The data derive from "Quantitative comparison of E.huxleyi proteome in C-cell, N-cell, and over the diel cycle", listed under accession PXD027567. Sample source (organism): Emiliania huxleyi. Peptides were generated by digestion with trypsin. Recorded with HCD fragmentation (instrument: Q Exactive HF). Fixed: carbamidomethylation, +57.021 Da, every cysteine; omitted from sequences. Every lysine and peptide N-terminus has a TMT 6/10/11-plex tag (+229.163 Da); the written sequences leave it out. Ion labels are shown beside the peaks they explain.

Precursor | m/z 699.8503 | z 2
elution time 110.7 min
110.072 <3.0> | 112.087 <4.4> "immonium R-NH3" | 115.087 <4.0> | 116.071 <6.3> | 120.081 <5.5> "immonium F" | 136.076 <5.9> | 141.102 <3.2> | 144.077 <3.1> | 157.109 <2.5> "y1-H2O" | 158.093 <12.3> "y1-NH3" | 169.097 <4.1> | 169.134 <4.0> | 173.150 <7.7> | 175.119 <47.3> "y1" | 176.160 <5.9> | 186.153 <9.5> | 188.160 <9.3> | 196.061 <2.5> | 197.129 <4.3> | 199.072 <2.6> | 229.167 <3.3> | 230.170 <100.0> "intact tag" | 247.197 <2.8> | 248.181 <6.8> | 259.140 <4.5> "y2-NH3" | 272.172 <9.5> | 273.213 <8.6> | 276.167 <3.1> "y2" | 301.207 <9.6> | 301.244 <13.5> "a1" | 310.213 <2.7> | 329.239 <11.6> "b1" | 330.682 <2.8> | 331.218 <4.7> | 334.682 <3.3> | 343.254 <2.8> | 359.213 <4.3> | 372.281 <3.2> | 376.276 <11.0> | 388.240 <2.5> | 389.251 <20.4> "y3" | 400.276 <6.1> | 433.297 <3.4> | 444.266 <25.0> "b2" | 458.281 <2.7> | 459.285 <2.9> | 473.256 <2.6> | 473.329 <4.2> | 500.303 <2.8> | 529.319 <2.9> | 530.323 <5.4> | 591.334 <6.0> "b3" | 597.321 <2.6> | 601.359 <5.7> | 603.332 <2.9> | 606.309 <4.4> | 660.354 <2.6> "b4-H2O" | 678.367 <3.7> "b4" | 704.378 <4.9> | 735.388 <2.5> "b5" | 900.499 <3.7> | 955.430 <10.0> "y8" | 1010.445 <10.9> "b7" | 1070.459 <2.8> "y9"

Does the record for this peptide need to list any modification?
No modification to report.

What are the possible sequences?
  VDFSGCDLTR | almost certain, 99%

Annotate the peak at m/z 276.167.
That peak, m/z 276.167, is y2: the last 2 residues (TR), charge 1+.

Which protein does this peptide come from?
Apple domain-containing protein (EMIHUDRAFT_97208, R1B7V8), residues 316 to 325.